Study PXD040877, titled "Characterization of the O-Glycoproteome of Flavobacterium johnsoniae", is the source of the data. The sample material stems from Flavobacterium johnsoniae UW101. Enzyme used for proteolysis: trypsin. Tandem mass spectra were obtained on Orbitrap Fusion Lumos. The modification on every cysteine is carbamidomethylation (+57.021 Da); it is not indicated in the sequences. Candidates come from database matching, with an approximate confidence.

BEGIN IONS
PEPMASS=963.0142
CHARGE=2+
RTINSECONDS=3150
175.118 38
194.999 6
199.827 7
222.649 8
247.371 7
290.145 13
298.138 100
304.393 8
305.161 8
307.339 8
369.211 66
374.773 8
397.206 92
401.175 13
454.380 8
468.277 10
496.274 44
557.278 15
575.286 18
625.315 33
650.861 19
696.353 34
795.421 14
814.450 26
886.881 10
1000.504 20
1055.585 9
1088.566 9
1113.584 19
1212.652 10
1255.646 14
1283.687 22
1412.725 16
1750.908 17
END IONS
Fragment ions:
175.118  y1
290.145  y2
575.286  y4
650.861  y11²⁺
814.450  y14²⁺
298.138  b3
397.206  b4
496.274  b5
625.315  b6
696.353  b7
795.421  b8
1750.908  b16
401.175  y3-H2O
557.278  y4-H2O
1000.504  y8-NH3
1113.584  y9-NH3
1212.652  y10-NH3
1283.687  y11-NH3
1412.725  y12-NH3
369.211  a4
468.277  a5
Proposed sequence: [Delta:H(2)C(2)]-VGDVVEAVILTLDREDR
Estimated confidence: 0.90
Calculated mass: 1924.0266 Da
Error: -6.6 ppm
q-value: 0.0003
Neutral mass: 1924.014 Da
Order taken from the database: V1-D3, I9-D13, R14-E15